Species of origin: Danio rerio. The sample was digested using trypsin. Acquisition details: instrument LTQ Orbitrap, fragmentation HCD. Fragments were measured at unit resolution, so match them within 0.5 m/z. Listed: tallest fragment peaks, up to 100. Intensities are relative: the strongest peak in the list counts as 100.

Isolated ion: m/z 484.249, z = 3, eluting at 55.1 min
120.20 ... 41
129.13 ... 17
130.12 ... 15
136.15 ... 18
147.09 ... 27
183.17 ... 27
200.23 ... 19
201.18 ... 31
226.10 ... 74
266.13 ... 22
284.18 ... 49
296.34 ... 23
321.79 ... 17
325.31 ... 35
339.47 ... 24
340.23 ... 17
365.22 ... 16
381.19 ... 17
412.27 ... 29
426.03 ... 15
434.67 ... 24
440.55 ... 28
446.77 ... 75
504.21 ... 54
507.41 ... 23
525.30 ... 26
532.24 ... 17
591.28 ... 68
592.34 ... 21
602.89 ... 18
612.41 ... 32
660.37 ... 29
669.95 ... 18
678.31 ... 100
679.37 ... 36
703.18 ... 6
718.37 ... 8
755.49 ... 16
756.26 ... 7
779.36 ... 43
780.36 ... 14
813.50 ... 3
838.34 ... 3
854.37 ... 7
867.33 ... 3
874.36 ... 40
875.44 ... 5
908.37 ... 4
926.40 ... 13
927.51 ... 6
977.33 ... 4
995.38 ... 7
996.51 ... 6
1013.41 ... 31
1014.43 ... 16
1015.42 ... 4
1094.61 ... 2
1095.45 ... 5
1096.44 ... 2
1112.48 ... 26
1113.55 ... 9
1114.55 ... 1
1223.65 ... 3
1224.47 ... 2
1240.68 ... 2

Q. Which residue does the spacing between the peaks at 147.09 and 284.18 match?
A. Difference 137.09, in line with histidine (H) (residue mass 137.06).

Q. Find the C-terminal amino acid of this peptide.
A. Lysine, written K.

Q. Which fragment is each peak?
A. y6 at 678.31, y12+++ at 446.77, y5 at 591.28, y4 at 504.21, y2 at 284.18, y7 at 779.36, Imm-F at 120.20, y6 iso1 at 679.37, y9 at 1013.41, y12-H2O++ or y6-H2O at 660.37, y1 at 147.09, a2 at 183.17, b5 at 525.30, y10 at 1112.48, y6++ at 339.47, y5++ at 296.34, y9++ at 507.41, y2-H2O at 266.13, y5 iso1 at 592.34, Imm-Y at 136.15, y1-H2O at 129.13, y7-H2O++ at 381.19, y9 iso1 at 1014.43, b7-H2O at 755.49, y7 iso1 at 780.36, y8 at 926.40, y10 iso1 at 1113.55, y9-H2O at 995.38, y8 iso1 at 927.51, y10-NH3 at 1095.45, y8-H2O at 908.37, y11-NH3 at 1223.65, y10-H2O at 1094.61, y10-NH3 iso1 at 1096.44, y11 at 1240.68, y11-NH3 iso1 at 1224.47

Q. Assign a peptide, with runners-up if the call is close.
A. LPQVSFTSSGYHK (confidence 0.99)

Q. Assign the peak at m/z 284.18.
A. The ion y2 accounts for m/z 284.18: the last 2 residues (HK), charge 1+.